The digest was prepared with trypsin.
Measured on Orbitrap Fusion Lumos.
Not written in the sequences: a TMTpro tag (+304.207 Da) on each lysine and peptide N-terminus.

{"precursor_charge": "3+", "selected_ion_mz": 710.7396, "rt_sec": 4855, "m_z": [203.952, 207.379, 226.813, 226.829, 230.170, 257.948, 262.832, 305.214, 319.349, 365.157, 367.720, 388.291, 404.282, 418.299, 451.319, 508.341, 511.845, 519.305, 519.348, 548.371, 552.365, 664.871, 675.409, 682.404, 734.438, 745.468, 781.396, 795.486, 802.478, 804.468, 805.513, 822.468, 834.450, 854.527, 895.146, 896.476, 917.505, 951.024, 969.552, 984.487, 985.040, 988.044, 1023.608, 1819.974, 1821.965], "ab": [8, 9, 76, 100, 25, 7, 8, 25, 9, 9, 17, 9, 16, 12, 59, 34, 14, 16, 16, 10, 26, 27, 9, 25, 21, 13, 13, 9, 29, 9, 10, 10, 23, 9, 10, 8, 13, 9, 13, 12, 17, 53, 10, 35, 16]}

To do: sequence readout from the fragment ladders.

For precursor m/z 710.7396 and charge 3+: neutral mass 2129.197 Da.

Here is the y series, read from the C-terminus and starting from water plus a proton (19.018):
y1 451.319: +432.301 = K(+304.21)
y2 508.341: +57.022 = G
y4 802.478: +294.137 = possibly F + F
y5 917.505: +115.027 = D
Subtracting the last y ion from MH+: 1212.70 = a gap, left open

Reading the b ions from the N-terminus, with a proton (1.007) as the start:
b1 404.282: +403.275 = V with the terminal +304.21
b2 519.305: +115.023 = D
b4 781.396: +262.091 = possibly D + F, or M + M (order not shown)

b 781.396 plus y 917.505 differs from the neutral mass plus two protons by 432.31 = K(+304.21)

Result: VD<gap 262.091>KD<gap 294.137>GK, incomplete where a mass is shown.

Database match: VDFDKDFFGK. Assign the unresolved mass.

262.091: FD, 262.095 by calculation
294.137: FF, 294.137 by calculation
Peptide mass: 2129.198 Da (calculated).

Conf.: 99%
Labelled peaks: 451.319 -> y1 +K, 508.341 -> y2 +G, 802.478 -> y4 +FF, 917.505 -> y5 +D, 675.409 -> y6++ +K, 404.282 -> b1 +V, 519.305 -> b2 +D, 781.396 -> b4 +FD, 664.871 -> b6++ +KD, 305.214 -> whole tag